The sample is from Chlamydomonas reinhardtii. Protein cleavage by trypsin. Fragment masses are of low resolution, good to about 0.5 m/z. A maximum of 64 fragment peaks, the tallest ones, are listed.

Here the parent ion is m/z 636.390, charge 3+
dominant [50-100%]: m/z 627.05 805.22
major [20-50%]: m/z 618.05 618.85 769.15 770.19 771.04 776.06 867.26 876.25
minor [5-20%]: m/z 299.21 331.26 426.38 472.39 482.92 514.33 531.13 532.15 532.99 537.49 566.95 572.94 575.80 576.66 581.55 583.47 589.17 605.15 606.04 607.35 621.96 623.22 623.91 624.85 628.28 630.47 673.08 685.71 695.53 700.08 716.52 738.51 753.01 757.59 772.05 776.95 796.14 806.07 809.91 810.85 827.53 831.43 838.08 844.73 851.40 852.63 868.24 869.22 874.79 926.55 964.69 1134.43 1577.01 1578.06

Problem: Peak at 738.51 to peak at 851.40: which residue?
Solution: It works out to 112.89, which fits leucine or isoleucine (L/I) (residue mass 113.08).

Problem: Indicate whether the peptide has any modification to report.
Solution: No, there is none to report.

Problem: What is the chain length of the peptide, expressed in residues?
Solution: It has 17 residues.

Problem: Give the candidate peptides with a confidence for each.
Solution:
1. AARPLTQLLVSLLAERR (99%)

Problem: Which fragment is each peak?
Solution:
299.21	b3
331.26	y2
426.38	b8^2
472.39	y8^2
482.92	b9^2
514.33	y4-NH3
531.13	y4 or y14-H2O^3
532.15	b10^2
566.95	b11-H2O^2
575.80	b11^2
589.17	y15^3
630.47	precursor-H2O^3
700.08	y12^2
738.51	b7
757.59	y6
796.14	y14-H2O^2
805.22	y14^2
827.53	y7-NH3
844.73	y7
851.40	b8
867.26	b16^2
926.55	y8-NH3
964.69	b9
1577.01	b15
1578.06	b15+i

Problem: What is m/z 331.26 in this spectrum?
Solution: The signal at m/z 331.26 is annotated y2: the last 2 residues (RR), charge 1+.

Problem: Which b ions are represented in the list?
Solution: b3, b7, b8, b9, b10, b11, b15 and b16.

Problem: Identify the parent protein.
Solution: Uncharacterized protein (CHLRE_17g712300v5, A0A2K3CPR2), residues 356 to 372.